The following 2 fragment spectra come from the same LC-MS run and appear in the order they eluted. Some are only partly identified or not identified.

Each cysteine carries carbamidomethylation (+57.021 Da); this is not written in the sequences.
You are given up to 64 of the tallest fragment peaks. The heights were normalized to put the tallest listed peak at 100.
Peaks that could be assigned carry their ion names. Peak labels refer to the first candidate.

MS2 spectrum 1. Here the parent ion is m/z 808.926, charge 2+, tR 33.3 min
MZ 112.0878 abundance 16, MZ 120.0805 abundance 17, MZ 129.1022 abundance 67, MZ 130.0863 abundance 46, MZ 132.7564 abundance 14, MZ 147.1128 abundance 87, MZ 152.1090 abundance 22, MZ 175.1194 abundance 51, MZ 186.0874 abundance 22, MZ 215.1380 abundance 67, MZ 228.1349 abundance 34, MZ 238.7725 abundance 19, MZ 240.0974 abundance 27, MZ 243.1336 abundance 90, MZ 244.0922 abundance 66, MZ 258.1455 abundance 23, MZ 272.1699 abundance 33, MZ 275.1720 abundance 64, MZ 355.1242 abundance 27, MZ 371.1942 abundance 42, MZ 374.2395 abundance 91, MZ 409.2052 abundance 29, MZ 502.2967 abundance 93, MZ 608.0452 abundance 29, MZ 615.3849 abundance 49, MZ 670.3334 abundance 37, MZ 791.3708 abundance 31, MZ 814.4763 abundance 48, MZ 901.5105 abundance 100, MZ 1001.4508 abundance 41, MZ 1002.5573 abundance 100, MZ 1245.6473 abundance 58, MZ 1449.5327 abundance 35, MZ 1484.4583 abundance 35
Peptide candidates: none found

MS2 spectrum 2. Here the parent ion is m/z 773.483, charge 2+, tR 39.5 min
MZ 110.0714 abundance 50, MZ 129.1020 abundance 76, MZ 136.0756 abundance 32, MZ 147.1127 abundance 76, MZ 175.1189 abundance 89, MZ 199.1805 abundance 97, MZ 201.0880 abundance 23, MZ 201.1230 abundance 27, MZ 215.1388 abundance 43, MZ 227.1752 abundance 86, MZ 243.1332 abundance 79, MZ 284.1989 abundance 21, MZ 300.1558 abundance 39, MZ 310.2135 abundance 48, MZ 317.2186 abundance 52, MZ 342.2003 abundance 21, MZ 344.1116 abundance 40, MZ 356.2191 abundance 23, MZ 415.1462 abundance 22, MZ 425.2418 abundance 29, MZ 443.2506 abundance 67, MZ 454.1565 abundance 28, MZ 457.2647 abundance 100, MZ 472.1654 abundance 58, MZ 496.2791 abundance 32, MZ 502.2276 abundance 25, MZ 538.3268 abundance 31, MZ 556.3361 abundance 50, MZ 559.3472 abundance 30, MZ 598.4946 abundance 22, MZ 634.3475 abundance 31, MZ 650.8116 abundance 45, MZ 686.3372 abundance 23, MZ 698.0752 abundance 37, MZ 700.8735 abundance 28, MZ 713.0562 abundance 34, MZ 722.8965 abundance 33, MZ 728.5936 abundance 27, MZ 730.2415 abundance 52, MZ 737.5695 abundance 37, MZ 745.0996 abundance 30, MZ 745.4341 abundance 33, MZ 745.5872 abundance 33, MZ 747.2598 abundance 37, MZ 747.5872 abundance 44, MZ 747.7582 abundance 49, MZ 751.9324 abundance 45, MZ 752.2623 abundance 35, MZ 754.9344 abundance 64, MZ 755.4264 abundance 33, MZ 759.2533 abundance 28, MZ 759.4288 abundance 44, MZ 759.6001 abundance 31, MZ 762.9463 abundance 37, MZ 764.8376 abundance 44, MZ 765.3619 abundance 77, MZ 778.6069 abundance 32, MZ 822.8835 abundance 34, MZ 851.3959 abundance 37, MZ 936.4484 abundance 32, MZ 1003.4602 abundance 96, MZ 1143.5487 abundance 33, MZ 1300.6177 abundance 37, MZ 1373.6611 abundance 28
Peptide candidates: unknown

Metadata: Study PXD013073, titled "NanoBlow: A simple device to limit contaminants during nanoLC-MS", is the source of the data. The sample comes from Mus musculus. Conditions of this sample: material: brain tryptic digest; dose: 100 ng peptide injected. The proteins underwent trypsin digestion. The mass spectrometer used was Q Exactive, with HCD as the fragmentation method.